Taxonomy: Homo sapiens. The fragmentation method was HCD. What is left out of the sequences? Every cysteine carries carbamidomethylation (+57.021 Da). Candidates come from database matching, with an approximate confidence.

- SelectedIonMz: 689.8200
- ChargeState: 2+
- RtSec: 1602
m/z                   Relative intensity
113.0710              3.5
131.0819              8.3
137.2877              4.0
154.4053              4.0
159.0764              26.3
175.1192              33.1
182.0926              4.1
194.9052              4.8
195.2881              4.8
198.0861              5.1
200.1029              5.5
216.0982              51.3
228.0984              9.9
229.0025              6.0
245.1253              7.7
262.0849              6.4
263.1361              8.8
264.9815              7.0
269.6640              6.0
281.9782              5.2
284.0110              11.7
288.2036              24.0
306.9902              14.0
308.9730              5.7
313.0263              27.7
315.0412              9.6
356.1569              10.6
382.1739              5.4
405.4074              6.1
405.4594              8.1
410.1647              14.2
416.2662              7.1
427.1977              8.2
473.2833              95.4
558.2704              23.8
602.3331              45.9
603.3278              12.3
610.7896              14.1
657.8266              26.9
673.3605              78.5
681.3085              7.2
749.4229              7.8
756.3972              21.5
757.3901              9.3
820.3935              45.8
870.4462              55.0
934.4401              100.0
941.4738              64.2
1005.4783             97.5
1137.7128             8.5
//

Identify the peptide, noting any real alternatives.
{"GTSQANM(ox)AEGQLR": 0.99}

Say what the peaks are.
131.08 is a2, 159.08 is b2, 175.12 is y1, 198.09 is int(SQ-H2O), 200.10 is int(QA), 216.10 is int(SQ), 228.10 is b3-H2O, 262.08 is int(NM(ox)), 288.20 is y2, 356.16 is b4-H2O, 416.27 is y3, 427.20 is b5-H2O, 473.28 is y4, 558.27 is y10-H2O 2+, 602.33 is y5, 610.79 is y11 2+, 657.83 is prec-CH4SO 2+, 673.36 is y6, 681.31 is prec-NH3 2+, 756.40 is y7-CH4SO, 820.39 is y7, 870.45 is y8-CH4SO, 934.44 is y8, 941.47 is y9-CH4SO, 1005.48 is y9

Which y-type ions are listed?
y1, y2, y3, y4, y5, y6, y7, y8, y9 and y11.

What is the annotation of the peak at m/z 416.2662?
m/z 416.2662 corresponds to y3, i.e. the last 3 residues (QLR), charge 1+.

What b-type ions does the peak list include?
b2.

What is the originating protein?
Glutamyl-tRNA(Gln) amidotransferase subunit B, mitochondrial (GATB, O75879), residues 247 to 259.